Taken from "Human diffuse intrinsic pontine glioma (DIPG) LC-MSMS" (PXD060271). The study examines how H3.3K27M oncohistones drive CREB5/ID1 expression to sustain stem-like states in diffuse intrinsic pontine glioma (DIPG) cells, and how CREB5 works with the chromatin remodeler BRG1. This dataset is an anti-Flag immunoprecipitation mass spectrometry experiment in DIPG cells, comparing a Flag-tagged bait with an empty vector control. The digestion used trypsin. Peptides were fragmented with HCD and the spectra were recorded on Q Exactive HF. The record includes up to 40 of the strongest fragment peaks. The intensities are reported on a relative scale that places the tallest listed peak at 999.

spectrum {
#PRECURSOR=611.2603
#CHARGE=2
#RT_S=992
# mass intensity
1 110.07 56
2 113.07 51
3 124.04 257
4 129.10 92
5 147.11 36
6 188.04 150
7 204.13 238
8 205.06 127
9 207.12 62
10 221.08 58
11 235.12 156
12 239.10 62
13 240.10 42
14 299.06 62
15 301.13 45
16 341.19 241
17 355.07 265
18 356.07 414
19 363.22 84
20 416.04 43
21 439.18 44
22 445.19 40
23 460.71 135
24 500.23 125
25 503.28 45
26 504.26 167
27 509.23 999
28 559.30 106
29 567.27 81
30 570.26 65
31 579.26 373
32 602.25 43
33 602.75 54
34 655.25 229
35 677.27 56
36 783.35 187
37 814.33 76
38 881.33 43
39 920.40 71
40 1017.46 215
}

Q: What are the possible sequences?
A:
- GM[+15.9949]PHKC[+47.9847]YHGK (90%)

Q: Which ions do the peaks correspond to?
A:
509.23 → y8(2+)
579.26 → p-CH4SO(2+)
341.19 → y3
204.13 → y2
655.25 → y5
1017.46 → y8
783.35 → y6
504.26 → y4
235.12 → int(PH)
460.71 → y7(2+)
205.06 → b2
129.10 → y1-H2O
363.22 → int(PHK)
567.27 → b5
814.33 → int(PHKC[+47.9847]YH)
920.40 → y7
207.12 → int(PH-CO)
110.07 → immonium H
677.27 → int(PHKC[+47.9847]Y)
602.75 → p-NH3(2+)
503.28 → b5-CH4SO
301.13 → int(YH)
439.18 → b4
602.25 → p-H2O(2+)
881.33 → b7
147.11 → y1

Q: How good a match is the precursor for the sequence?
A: Error -0.5 ppm vs. calculated m/z 611.2606.